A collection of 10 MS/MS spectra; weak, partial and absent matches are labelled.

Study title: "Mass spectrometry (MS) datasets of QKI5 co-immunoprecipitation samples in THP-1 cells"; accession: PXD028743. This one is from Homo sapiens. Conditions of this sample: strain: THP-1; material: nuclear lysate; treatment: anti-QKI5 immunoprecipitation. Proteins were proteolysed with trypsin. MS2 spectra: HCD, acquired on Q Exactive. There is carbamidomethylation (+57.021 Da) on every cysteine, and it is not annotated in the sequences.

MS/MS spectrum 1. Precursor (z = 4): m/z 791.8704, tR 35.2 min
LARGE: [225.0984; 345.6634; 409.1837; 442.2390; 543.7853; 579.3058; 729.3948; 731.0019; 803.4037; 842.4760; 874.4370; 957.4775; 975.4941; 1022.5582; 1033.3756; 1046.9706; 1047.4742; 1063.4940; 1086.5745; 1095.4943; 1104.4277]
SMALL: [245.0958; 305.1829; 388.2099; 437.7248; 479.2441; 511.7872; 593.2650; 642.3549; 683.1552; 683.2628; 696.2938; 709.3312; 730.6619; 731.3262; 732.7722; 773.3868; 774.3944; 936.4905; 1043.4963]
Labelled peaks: internal HS (225.10), internal PM(+15.99) (245.10), y3 (305.18), b7++ (345.66), b4 (409.18), b9++ (437.72), y4 (442.24), b10-H2O++ (479.24), y10-CH4SO++ (511.79), y10++ (543.79), y11++ (579.31), b6 (593.27), y6 (642.35), y7 (729.39), y21+++ (730.66), y21+++ 13C (731.00), b8 (803.40), y8 (842.48), b9 (874.44), b10-H2O (957.48), b10 (975.49), y10-CH4SO (1022.56), y20++ (1046.97), y20++ 13C (1047.47), y21-CH4SO++ (1063.49), y10 (1086.57), y21++ (1095.49)
Likeliest peptide: SPHSPSPIATPPSQSSSCSDAPM(+15.99)LSTVHSAK
Assignment confidence: high
Formula: C131H210N38O49S2 | Monoisotopic mass: 3163.4550 Da | Matched intensity: 79% | Backbone bonds with an ion: 14 of 30 | Taxon: Homo sapiens | Residues the ladder does not order: S1-S4, P5-S6, P12-D20, P22-M23, T26-V27, S29-K31

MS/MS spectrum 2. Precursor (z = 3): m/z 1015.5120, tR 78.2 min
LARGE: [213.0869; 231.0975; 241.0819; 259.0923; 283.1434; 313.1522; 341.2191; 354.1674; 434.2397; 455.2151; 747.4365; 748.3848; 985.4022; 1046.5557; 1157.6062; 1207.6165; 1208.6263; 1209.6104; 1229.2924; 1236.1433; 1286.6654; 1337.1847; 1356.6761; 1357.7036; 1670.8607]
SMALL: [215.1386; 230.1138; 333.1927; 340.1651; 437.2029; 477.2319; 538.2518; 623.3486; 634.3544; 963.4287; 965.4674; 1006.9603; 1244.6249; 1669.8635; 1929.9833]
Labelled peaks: internal LT (215.14), internal GTA (230.11), a2 (231.10), b2-H2O (241.08), b2 (259.09), y2 (333.19), b3-H2O (354.17), y3 (434.24), b4-H2O (455.22), y5 (634.35), y6 (747.44), y9 (1046.56), y21++ (1207.62), y10 (1209.61), y22++ (1236.14), y23++ (1286.67), y24++ (1337.18), y11 (1356.68), y14 (1669.86), b16-H2O (1670.86)
Likeliest peptide: EELTTGTATIVCVANKFYPSDITVTWK
Assignment confidence: very high
Formula: C137H214N32O44S | Monoisotopic mass: 3043.5212 Da | Matched intensity: 60% | Backbone bonds with an ion: 13 of 26 | Residues the ladder does not order: T7-V13, A14-K16, P19-D21, T23-V24, W26-K27

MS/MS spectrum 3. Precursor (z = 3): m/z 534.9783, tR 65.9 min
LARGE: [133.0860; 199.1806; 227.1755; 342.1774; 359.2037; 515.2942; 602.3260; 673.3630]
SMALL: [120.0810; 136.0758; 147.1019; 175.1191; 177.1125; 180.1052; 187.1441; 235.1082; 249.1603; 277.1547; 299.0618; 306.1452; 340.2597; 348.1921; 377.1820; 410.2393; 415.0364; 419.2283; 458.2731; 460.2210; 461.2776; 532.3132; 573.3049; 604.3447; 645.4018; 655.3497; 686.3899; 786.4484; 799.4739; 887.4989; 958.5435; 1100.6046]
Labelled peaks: imm Y (136.08), y1 (175.12), a2 (199.18), b2 (227.18), b6-H2O (686.39), y6 (786.45), b7-H2O (799.47), y9 (1100.60)
Likeliest peptide: IIYLNSIQQLEIR
Assignment confidence: high
Formula: C73H123N19O21 | Monoisotopic mass: 1601.9141 Da | Matched intensity: 24% | Backbone bonds with an ion: 4 of 12 | Taxon: Homo sapiens | Residues the ladder does not order: Y3-L4, N5-I7, Q8-I12

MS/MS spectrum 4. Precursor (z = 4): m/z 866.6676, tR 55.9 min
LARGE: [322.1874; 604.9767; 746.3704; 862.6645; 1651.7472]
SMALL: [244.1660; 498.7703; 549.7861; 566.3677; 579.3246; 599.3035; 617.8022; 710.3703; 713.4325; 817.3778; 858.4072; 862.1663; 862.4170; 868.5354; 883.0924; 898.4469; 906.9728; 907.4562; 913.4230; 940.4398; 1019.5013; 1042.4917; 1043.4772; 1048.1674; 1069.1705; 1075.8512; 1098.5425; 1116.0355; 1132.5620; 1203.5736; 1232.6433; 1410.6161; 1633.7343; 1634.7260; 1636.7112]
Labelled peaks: y2 (322.19), internal PRLPD (579.32), y15+++ (604.98), y10++ (617.80), y7 (817.38), precursor-H2O++++ (862.17), precursor-NH3++++ (862.42), precursor-NH3++++ 13C (862.66), b22+++ (883.09), y15-NH3++ (898.45), y26+++ (1042.49), b27+++ (1048.17), b14-H2O (1633.73), b14-NH3 (1634.73), b14 (1651.75)
Likeliest peptide: QLPEEDLREAPEEDPRLPDNFRPPGEDFR
Assignment confidence: low

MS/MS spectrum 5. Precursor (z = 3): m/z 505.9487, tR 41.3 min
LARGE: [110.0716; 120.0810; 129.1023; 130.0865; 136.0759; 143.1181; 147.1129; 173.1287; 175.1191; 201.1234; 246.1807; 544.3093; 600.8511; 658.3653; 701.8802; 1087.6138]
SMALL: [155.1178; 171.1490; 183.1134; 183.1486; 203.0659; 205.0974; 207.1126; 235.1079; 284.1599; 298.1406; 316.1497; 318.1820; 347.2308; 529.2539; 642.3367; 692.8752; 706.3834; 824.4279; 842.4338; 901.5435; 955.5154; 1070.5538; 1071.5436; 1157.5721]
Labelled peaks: y1-H2O (129.10), y1-NH3 (130.09), y1 (147.11), a2 (173.13), b2-H2O (183.11), b2 (201.12), internal SD (203.07), y2 (246.18), b3-H2O (298.14), b3 (316.15), y3 (347.23), y10++ (544.31), y11++ (600.85), y12++ (658.37), y13-H2O++ (692.88), y13++ (701.88), y8 (901.54), b10 (1070.55), y10 (1087.61)
Likeliest peptide: LSDIGEGIREVTVK
Assignment confidence: very high
Formula: C65H114N18O23 | Monoisotopic mass: 1514.8304 Da | Matched intensity: 69% | Backbone bonds with an ion: 9 of 13 | Taxon: Homo sapiens | Residues the ladder does not order: G5-E6, G7-E10

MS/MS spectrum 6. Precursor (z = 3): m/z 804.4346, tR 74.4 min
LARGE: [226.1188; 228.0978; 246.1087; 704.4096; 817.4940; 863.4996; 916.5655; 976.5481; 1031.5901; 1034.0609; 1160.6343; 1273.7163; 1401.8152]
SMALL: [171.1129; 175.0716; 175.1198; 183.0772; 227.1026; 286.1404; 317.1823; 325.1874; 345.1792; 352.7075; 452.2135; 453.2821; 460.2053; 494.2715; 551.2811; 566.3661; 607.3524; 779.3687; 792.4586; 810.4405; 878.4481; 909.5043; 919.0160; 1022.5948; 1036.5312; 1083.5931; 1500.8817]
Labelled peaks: internal AV (171.11), b2 (175.07), y1 (175.12), internal PQ (226.12), internal PE (227.10), b3-H2O (228.10), b3 (246.11), internal AVD (286.14), a4 (317.18), internal PQV (325.19), b4 (345.18), y6++ (352.71), internal PEPQ (452.21), internal PQVK (453.28), b5 (460.21), y4 (494.27), internal PEPQV (551.28), internal PQVKL (566.37), y5 (607.35), y6 (704.41), y7 (817.49), y15++ (863.50), y8 (916.57), y16-H2O++ (919.02), y17++ (976.55), y9 (1031.59), y18++ (1034.06), y19++ (1083.59), y10 (1160.63), y11 (1273.72), y12 (1401.82), y13 (1500.88)
Likeliest peptide: SSAVDPEPQVKLEDVLPLAFTR
Assignment confidence: very high
Formula: C108H175N27O35 | Monoisotopic mass: 2410.2744 Da | Matched intensity: 92% | Backbone bonds with an ion: 16 of 21 | Taxon: Homo sapiens | Residues the ladder does not order: P6-E7, P8-Q9, A19-T21

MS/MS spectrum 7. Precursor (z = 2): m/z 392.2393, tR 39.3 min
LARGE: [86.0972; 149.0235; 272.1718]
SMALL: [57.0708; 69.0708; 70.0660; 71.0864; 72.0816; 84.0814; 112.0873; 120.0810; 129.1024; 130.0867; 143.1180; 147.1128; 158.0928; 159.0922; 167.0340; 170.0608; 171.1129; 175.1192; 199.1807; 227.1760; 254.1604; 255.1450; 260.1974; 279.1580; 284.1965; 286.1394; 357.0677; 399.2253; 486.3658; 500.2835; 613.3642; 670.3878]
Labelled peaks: imm P (70.07), imm L/I (86.10), imm R-NH3 (112.09), a2 (143.12), y1-NH3 (158.09), b2 (171.11), y1 (175.12), internal LL-CO (199.18), internal LL (227.18), y2-H2O (254.16), y2-NH3 (255.15), y2 (272.17), b3 (284.20), internal GLLD (399.23), y4 (500.28), y5 (613.36), y6 (670.39)
Likeliest peptide: IGLLDPR
Assignment confidence: very high
Formula: C35H62N10O10 | Monoisotopic mass: 782.4650 Da | Matched intensity: 66% | Backbone bonds with an ion: 5 of 6 | Taxon: Homo sapiens | Residues the ladder does not order: L4-D5

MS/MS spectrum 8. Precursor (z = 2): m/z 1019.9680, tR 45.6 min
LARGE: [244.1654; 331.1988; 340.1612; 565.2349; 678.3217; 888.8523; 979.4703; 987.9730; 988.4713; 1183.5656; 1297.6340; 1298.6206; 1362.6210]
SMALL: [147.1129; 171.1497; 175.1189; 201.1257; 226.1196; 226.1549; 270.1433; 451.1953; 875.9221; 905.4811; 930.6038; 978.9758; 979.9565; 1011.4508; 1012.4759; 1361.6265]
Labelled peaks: y1 (147.11), y2-H2O (226.15), y2 (244.17), y3 (331.20), internal NPQ (340.16), b4 (451.20), b5 (565.23), b6 (678.32), y8 (905.48), precursor-CH4SO++ (987.97), precursor-NH3++ (1011.45), y12 (1361.63)
Likeliest peptide: (-17.03)-QNPQNIGDHM(+15.99)LTCSLSPK
Assignment confidence: high
Formula: C84H135N25O30S2 | Monoisotopic mass: 2037.9248 Da | Matched intensity: 49% | Backbone bonds with an ion: 7 of 17 | Taxon: Homo sapiens | Residues the ladder does not order: Q1-Q4, G7-M10, L11-L15

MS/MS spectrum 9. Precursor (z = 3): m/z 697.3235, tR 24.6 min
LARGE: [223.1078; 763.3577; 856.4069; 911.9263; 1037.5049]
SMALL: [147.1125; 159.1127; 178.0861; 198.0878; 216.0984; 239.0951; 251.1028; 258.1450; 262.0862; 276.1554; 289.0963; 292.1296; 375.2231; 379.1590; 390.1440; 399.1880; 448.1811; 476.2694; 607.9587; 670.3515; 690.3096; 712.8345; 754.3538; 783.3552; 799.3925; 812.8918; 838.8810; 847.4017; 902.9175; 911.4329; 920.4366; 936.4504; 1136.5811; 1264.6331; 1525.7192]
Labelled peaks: y1 (147.11), internal QS-H2O (198.09), internal QS (216.10), a2 (223.11), b2 (251.10), y2-H2O (258.15), internal TC (262.09), y2 (276.16), internal CQ (289.10), internal YQ (292.13), y3 (375.22), b3 (379.16), internal TCQ (390.14), b4-H2O (448.18), y4 (476.27), y6 (670.35), y12++ (712.83), y13-H2O++ (754.35), y13++ (763.36), y7 (799.39), y14++ (812.89), y15-H2O++ (847.40), y15++ (856.41), y16-H2O++ (911.43), y16-NH3++ (911.93), y16++ (920.44), y8 (936.45), y9 (1037.50), y10 (1136.58), y11 (1264.63), y13 (1525.72)
Likeliest peptide: SYQSVTCQVTHEGHTVEK
Assignment confidence: very high
Formula: C87H136N26O32S | Monoisotopic mass: 2088.9535 Da | Matched intensity: 89% | Backbone bonds with an ion: 15 of 17 | Residues the ladder does not order: S1-Y2, G13-H14

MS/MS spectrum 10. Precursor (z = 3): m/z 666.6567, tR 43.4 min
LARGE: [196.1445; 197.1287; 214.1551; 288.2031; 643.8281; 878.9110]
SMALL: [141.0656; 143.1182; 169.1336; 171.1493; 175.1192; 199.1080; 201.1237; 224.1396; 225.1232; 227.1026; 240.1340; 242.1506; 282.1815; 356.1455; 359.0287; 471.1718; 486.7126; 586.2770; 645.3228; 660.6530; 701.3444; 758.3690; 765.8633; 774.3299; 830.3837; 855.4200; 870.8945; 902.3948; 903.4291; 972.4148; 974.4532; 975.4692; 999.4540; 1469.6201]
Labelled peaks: y1 (175.12), internal PE-CO (199.11), a2 (214.16), b2-H2O (224.14), b2-NH3 (225.12), internal PE (227.10), b2 (242.15), y2 (288.20), internal PEE (356.15), internal PEED (471.17), y14+++ (586.28), y10++ (643.83), precursor-H2O+++ (660.65), y11++ (701.34), y6 (758.37), y12++ (765.86), y13++ (830.38), y7 (855.42), y14++ (878.91), b15-H2O++ (903.43)
Likeliest peptide: QLPEEDFRQPPEEDLR
Assignment confidence: very high
Formula: C86H132N24O31 | Monoisotopic mass: 1996.9490 Da | Matched intensity: 66% | Backbone bonds with an ion: 9 of 15 | Taxon: Homo sapiens | Residues the ladder does not order: Q1-L2, F7-Q9, P11-D14